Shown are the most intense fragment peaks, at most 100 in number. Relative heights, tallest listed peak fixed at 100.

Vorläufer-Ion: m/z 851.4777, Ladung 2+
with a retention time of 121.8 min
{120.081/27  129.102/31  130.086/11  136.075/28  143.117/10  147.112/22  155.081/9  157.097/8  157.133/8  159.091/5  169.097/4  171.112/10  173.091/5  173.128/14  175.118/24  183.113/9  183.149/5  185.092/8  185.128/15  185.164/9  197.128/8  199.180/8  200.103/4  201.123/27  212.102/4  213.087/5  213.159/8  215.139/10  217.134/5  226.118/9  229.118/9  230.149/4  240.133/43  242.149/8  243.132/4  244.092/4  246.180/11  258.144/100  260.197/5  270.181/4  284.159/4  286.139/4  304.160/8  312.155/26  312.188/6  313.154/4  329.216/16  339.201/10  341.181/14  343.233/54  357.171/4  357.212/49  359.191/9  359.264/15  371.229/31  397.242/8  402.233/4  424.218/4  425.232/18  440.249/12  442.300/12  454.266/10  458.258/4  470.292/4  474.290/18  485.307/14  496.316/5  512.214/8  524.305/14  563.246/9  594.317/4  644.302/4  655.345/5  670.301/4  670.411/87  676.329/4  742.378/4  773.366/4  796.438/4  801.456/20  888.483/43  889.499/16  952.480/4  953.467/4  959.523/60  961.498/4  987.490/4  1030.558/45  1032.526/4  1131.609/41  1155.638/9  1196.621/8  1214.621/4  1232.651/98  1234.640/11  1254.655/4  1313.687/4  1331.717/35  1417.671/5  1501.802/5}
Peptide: ISGLVTTAASMPVDIVK
Conf.: very strong
Modified residues: none
Molecular formula: C75H132N18O24S
Calculated mass: 1700.9383 Da
Precursor mass error: +1.5 ppm
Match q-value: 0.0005
Taxon: Mus musculus
Precursor neutral mass: 1700.941 Da
Termini: one end was not made by the enzyme
Stretches of unproven order: I1-S2, P12-V13
Explained peaks:
  129.10 y1-H2O
  130.09 y1-NH3
  143.12 int(GL-CO)
  147.11 y1
  155.08 int(TA-H2O)
  171.11 int(GL)
  173.09 int(TA)
  173.13 a2
  183.11 b2-H2O
  185.16 int(LV-CO)
  197.13 int(PV)
  201.12 b2
  213.16 int(LV)
  229.12 int(DI)
  230.15 a3
  240.13 b3-H2O
  246.18 y2
  258.14 b3
  270.18 int(GLV)
  312.16 int(PVD)
  343.23 a4
  357.21 int(SGLV)
  359.26 y3
  371.23 b4
  442.30 a5
  470.29 b5
  474.29 y4
  524.31 int(PVDIV)
  670.41 y6
  801.46 y7
  888.48 y8
  959.52 y9
  1030.56 y10
  1131.61 y11
  1232.65 y12
  1331.72 y13

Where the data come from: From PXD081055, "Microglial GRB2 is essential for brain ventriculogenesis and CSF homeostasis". Taxon: Mus musculus. Recorded for this sample: material: whole brain; genotype: wild type (Grb2 fl/fl control). The digesting enzyme was trypsin. Peptides were fragmented with HCD and the spectra were recorded on Q Exactive Plus.